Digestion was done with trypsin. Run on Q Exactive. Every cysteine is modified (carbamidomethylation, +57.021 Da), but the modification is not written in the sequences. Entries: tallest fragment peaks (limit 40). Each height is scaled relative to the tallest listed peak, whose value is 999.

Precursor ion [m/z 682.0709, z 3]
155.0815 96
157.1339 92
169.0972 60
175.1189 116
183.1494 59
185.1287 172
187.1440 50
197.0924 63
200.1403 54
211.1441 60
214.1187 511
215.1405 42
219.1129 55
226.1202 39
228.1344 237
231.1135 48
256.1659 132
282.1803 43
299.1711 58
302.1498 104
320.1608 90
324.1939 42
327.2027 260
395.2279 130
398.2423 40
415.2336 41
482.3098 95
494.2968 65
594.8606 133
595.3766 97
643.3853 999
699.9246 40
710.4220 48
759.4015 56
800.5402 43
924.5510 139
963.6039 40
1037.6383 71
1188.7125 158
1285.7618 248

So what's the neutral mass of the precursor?
The value is 2043.191 Da, the product of (m/z − 1.00728) and 3.

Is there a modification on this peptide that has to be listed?
Negative.

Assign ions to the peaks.
y1 175.1189, y7 800.5402, y8 963.6039, y8^2+ 482.3098, y11 1188.7125, y11^2+ 594.8606, y12 1285.7618, y12^2+ 643.3853, y13^2+ 699.9246, b2 214.1187, b3 327.2027, b4 398.2423, y3-NH3^2+ 200.1403, b2-NH3 197.0924, int. PG 155.0815, int. IA-CO 157.1339, int. LP-CO 183.1494, int. IA 185.1287, int. TL-CO 187.1440, int. LP 211.1441, int. TL 215.1405, int. AF 219.1129, int. PGA 226.1202, int. NI 228.1344, int. NIA 299.1711, int. AFT-H2O 302.1498, int. AFT 320.1608

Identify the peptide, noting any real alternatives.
{"VNIAFTLPPGAYATLVIKR": 0.99}